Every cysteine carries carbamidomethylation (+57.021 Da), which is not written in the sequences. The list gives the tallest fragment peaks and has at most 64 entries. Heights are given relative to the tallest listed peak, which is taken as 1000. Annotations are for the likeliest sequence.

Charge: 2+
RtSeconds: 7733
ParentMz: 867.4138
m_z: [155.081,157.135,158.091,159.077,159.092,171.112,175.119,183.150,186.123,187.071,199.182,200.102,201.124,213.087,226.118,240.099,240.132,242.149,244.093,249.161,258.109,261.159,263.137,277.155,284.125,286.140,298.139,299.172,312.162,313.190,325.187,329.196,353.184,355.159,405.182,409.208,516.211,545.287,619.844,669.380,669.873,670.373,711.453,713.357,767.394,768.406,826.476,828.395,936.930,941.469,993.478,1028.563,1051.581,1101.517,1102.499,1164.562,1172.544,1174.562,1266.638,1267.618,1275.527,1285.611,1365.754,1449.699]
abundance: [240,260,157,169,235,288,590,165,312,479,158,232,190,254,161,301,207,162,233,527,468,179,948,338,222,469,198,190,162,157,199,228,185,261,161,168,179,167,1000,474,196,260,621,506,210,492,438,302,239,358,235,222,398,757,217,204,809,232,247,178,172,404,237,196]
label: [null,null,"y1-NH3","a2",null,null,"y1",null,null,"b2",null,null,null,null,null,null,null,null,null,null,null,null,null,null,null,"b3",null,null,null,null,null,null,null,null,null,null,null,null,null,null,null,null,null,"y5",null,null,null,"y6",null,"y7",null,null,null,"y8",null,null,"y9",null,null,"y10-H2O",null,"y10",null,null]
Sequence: EGVYLACIDYFVER
Confidence: near certain, 99%
PTMs: only the fixed ones
Molecular formula: C79H116N18O24S
Calculated monoisotopic mass: 1732.8131 Da
Mass error: -0.0 ppm
Explained intensity: 26%
Cleavages seen: 9 of 13
Protein match: Transcriptional regulator, TetR family (Rmet_5593, Q1LBM4)
Residues: 62-75
Protein's organism: Cupriavidus metallidurans

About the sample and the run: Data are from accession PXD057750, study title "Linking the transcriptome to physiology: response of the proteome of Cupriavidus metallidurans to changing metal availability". organism=Cupriavidus metallidurans CH34. Sample conditions: medium: Tris-buffered mineral salt medium with sodium gluconate. Digestion of the proteins employed trypsin. Instrument used: Orbitrap Exploris 480. Fragmentation used: HCD.